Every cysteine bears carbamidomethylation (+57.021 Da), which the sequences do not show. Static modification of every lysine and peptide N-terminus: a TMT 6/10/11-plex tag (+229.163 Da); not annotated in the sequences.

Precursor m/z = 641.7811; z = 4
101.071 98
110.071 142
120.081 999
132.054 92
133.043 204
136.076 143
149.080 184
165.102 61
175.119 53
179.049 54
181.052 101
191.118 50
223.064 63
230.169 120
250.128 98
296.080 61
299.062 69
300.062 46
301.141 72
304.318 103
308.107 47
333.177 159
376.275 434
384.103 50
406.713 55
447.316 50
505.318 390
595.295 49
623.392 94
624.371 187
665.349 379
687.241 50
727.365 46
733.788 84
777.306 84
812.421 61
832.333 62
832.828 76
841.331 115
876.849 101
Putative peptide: YSDASDCHGEDSQAFCEK
Estimated confidence: very likely, 90%
Could also be: n/a
PTMs: only the fixed ones
Elemental formula: C100[13C]8H160N26[15N]2O40S2
Theoretical neutral mass: 2563.0997 Da
Precursor error: -1.7 ppm
Bond coverage: 8 of 17
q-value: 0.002
Protein: Alpha-2-macroglobulin (A2M, P01023)
Residues: 272-289
Measured neutral mass: 2563.095 Da
Stretches of unproven order: Y1-D3, A4-D11
Marked peaks: y1 at 376.275, y2 at 505.318, y3 at 665.349, y3^2+ at 333.177, y4 at 812.421, y4^2+ at 406.713, b3 at 595.295, b11^2+ at 733.788, b12^2+ at 777.306, b13^2+ at 841.331, b14^2+ at 876.849, b13-H2O^2+ at 832.333, b13-NH3^2+ at 832.828, int(FC) at 308.107, imm(Q) at 101.071, imm(H) at 110.071, imm(F) at 120.081, imm(C(cam)) at 133.043, imm(Y) at 136.076, whole tag at 230.169

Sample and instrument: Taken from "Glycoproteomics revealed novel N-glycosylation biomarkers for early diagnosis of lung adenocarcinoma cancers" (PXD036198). Taxonomy: Homo sapiens. The sample: material: blood plasma; extract: HILIC-enriched N-glycopeptides, deglycosylated with PNGase F; mixed groups: stage I lung adenocarcinoma and healthy controls. The peptides come from proteins digested with trypsin. Measured on Q Exactive HF (HCD).